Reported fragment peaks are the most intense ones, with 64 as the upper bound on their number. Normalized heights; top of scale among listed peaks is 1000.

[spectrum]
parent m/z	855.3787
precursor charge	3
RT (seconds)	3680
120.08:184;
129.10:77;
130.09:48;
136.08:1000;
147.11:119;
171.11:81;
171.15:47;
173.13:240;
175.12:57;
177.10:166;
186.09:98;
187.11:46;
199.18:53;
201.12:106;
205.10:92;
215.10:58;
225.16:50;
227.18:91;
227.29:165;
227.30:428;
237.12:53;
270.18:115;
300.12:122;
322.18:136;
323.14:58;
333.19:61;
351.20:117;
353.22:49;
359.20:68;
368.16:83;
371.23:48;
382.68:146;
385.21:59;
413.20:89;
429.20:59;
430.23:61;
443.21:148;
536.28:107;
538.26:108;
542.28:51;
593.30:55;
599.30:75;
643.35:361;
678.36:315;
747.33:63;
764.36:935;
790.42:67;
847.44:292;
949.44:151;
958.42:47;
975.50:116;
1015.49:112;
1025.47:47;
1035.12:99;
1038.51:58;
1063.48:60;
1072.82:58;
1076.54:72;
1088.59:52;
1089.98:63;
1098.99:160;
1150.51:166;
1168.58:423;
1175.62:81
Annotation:
- 147.11: y1 +K
- 538.26: y4 +NNY
- 764.36: y6 +PE
- 382.68: y6^2
- 949.44: y8 +GQ
- 1063.48: y9 +N
- 1150.51: y10 +S
- 1098.99: y19^2
- 205.10: b2 +GF
- 368.16: b3 +Y
- 129.10: y1-H2O
- 130.09: y1-NH3
- 747.33: y6-NH3
- 1089.98: y19-H2O^2
- 177.10: a2
- 300.12: internal PSD
- 413.20: internal PSDI
- 599.30: internal PSDISV
- 120.08: imm(F)
- 136.08: imm(Y)
Candidate peptides:
1. GFYPSDISVEW(kyn)ESNGQPENNYK - 35%
2. none of these - 65%
Observed mass: 2563.114 Da

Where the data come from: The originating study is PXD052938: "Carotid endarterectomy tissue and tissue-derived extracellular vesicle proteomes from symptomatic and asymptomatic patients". Sampled organism(s): Homo sapiens. The digesting enzyme was trypsin. MS/MS on Orbitrap Exploris 480, fragmentation by HCD.